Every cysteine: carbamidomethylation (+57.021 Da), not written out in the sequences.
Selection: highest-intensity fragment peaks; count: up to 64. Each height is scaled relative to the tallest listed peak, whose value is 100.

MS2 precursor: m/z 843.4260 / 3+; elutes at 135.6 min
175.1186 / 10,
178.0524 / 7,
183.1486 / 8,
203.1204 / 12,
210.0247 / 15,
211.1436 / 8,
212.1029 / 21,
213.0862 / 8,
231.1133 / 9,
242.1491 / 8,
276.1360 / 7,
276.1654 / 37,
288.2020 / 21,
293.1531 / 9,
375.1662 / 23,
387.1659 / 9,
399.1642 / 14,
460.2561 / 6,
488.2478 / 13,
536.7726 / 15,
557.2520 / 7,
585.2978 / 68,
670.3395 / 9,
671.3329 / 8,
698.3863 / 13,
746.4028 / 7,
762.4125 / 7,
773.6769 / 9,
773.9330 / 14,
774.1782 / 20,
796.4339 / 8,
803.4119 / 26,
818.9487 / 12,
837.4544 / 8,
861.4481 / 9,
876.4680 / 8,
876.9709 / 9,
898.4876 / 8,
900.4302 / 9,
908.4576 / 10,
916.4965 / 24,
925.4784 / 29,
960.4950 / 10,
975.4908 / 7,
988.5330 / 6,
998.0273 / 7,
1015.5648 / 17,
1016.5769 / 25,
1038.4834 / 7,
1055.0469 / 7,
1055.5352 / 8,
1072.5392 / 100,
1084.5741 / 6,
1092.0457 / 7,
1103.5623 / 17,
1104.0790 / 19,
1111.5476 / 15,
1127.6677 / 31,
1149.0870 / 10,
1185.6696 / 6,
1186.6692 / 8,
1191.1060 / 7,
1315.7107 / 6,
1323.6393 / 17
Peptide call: MPIINNLEW(ox)ETVPNYLPPDTR, likely; else M(ox)PIINNLEWETVPNYLPPDTR, long shot
The fragments leave the site open.
Taxon: Homo sapiens
Observed mass: 2527.256 Da
Explained peaks, assuming the first: y9 = 1072.54; y5 = 585.30; y2 = 276.17; b8 = 925.48; internal PNY = 375.17; y9++ = 536.77; y6 = 698.39; y4 = 488.25; b8-NH3 = 908.46; y1 = 175.12; y7 = 861.45; y5++ = 293.15; b7 = 796.43; y8 = 975.49

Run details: The study's record names Homo sapiens and Mus musculus. Proteolytic enzyme: trypsin. The instrument used was Q Exactive.